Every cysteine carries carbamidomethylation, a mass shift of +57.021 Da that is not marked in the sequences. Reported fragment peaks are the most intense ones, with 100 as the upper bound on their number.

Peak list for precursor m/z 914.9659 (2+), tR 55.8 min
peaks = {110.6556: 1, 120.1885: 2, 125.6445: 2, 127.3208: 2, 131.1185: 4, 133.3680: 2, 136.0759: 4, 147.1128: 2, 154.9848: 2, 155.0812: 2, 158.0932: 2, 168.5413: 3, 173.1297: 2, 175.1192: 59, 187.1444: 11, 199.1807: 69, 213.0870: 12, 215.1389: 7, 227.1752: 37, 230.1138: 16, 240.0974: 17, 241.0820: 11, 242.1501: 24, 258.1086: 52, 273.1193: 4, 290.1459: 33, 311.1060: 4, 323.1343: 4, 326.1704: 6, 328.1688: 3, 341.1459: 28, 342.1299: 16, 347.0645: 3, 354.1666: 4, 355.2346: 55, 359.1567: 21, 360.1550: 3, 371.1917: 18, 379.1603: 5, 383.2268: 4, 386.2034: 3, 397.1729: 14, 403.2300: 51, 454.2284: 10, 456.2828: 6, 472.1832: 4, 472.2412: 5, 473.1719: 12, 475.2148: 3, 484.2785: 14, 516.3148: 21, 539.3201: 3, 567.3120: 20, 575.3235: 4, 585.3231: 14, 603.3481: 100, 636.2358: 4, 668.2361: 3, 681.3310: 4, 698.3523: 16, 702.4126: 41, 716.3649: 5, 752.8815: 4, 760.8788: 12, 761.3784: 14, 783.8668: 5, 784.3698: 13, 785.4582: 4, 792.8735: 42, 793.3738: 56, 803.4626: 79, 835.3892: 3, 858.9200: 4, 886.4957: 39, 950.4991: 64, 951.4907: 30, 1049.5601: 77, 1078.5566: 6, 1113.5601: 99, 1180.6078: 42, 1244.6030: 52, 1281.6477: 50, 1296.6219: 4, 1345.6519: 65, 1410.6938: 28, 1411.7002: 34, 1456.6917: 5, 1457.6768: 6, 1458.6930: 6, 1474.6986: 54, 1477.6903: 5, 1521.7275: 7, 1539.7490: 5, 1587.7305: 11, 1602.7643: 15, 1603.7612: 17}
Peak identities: 175.1192 y1, 290.1459 y2, 403.2300 y3, 516.3148 y4, 603.3481 y5, 702.4126 y6, 803.4626 y7, 950.4991 y8, 1113.5601 y9, 1244.6030 y10, 1345.6519 y11, 1474.6986 y12, 1602.7643 y13, 227.1752 b2, 355.2346 b3, 484.2785 b4, 585.3231 b5, 716.3649 b6, 158.0932 y1-NH3, 273.1193 y2-NH3, 386.2034 y3-NH3, 785.4582 y7-H2O, 886.4957 y8-CH4SO, 1049.5601 y9-CH4SO, 1180.6078 y10-CH4SO, 1281.6477 y11-CH4SO, 1410.6938 y12-CH4SO, 1456.6917 y12-H2O, 1457.6768 y12-NH3, 792.8735 y13-H2O²⁺, 793.3738 y13-NH3²⁺, 567.3120 b5-H2O, 698.3523 b6-H2O, 199.1807 a2, 456.2828 a4, 230.1138 int. QE-CO, 240.0974 int. QE-H2O, 242.1501 int. LQ, 258.1086 int. QE, 311.1060 int. YM[+15.9949], 341.1459 int. QET-H2O, 359.1567 int. QET, 371.1917 int. LQE, 472.2412 int. LQET, 136.0759 immonium Y, 1411.7002 y12-CH4SO 13C, 1603.7612 y13 13C
Putative IDs: {"LLQETMYM[+15.9949]TVSIIDR": 0.99}
Mods: oxidation on M8
Molecular formula: C79H133N19O26S2
Error: +3.4 ppm
Intensity explained: 84%
Bond coverage: 13 of 14
Source protein: G2/mitotic-specific cyclin-B1 (CCNB1, P14635)
Order not shown by the fragments: none

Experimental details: The sample was sourced from Homo sapiens. The enzyme used for digestion was trypsin. Fragmented using HCD.